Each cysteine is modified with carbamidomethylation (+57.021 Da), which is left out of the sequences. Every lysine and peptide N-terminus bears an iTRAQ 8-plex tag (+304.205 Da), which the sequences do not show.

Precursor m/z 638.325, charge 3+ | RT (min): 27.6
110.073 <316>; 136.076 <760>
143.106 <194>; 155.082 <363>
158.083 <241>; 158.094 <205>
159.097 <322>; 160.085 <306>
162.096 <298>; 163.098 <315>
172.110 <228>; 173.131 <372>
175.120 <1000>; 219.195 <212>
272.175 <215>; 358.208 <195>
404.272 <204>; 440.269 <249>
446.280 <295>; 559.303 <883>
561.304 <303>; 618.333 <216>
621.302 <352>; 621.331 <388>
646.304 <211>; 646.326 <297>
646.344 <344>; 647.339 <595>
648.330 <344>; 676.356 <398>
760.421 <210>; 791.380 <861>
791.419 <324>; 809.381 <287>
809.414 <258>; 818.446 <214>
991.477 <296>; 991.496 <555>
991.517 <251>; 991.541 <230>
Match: GSGDTSISIDTEASIR
Confidence in the match: 90%
Modified residues: only the fixed ones
Share of listed intensity explained: 29%
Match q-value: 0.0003
Species: Felis catus
Observed mass: 1911.953 Da
Fragment annotation:
m/z 175.120: y1
m/z 791.380: y7
m/z 991.496: y9
m/z 676.356: y6
m/z 621.302: b4
m/z 446.280: y4
m/z 809.381: b6
m/z 158.094: y1-NH3
m/z 358.208: y3-NH3

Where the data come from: Organism: Felis catus. Recorded for this sample: time: 7 days post-infection. enzyme=trypsin. Measurements were performed with TripleTOF 5600 as the instrument.